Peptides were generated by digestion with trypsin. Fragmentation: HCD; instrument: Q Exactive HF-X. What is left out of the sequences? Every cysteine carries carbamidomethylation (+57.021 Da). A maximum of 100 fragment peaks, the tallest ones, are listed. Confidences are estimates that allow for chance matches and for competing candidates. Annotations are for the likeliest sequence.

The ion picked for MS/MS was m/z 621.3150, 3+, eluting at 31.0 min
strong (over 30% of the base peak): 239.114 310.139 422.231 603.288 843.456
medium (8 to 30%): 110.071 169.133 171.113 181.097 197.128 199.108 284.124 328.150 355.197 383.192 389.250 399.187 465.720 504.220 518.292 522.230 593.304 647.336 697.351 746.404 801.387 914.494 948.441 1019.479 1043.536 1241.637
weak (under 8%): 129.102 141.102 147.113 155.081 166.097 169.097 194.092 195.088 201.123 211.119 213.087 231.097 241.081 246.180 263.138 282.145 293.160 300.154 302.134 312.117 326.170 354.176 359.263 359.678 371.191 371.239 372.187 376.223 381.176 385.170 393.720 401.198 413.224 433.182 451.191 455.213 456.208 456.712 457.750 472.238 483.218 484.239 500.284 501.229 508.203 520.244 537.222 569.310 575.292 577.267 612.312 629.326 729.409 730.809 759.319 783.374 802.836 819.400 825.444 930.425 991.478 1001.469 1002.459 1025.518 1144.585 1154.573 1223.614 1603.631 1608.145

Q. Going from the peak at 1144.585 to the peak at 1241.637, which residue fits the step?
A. That is a gap of 97.052, so it matches proline (P) (residue mass 97.053).

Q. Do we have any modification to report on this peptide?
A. Yes, namely a diglycine remnant of ubiquitin on K15.

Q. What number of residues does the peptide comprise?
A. Number of residues: 16.

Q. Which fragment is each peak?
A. y1 +K at 147.113; y2 +K(gg) at 389.250; y3 +E at 518.292; y4 +E at 647.336; y5 +V at 746.404; y6 +P at 843.456; y6++ at 422.231; y7 +A at 914.494; y7++ at 457.750; y8 +E at 1043.536; y9 +T at 1144.585; y10 +P at 1241.637; b2 +HT at 239.114; b4 +PD at 451.191; b5 +A at 522.230; b7++ +VP at 359.678; b8 +T at 819.400; b9 +E at 948.441; b10 +A at 1019.479; y1-H2O at 129.102; y2-H2O at 371.239; y3-H2O at 500.284; y4-H2O at 629.326; y6-H2O at 825.444; y6-H2O++ at 413.224; y8-H2O at 1025.518; y10-H2O++ at 612.312; b4-H2O at 433.182; b5-H2O at 504.220; b6-H2O at 603.288; b8-H2O at 801.387; b8-H2O++ at 401.198; b9-H2O at 930.425; b9-H2O++ at 465.720; b10-H2O at 1001.469; a2 at 211.119; a10 at 991.478; int(AP-CO) at 141.102; int(AP) at 169.097; int(VP-CO) at 169.133; int(AV) at 171.113; int(TP-H2O) at 181.097; int(VP) at 197.128; int(TP) at 199.108; int(PD) at 213.087; int(TE) at 231.097; int(PDA) at 284.124; int(TEA) at 302.134; int(PTE-H2O) at 310.139; int(PVE) at 326.170; int(PTE) at 328.150; int(EK(gg)-H2O) at 354.176; int(EK(gg)) at 372.187; int(PDAV) at 383.192; int(TPDA) at 385.170; int(PTEA) at 399.187; int(PVEE) at 455.213; int(EEK(gg)-H2O) at 483.218; int(EEK(gg)) at 501.229; int(PVEEK(gg)) at 697.351; Imm-H at 110.071

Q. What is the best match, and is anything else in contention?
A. HTPDAVPTEAPVEEK(gg)K (0.99)

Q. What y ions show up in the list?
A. y1, y2, y3, y4, y5, y6, y7, y8, y9 and y10.

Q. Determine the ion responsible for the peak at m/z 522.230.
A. m/z 522.230 = b5; the first 5 residues (HTPDA), charge 1+.

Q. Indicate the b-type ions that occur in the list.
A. b2, b4, b5, b7, b8, b9 and b10.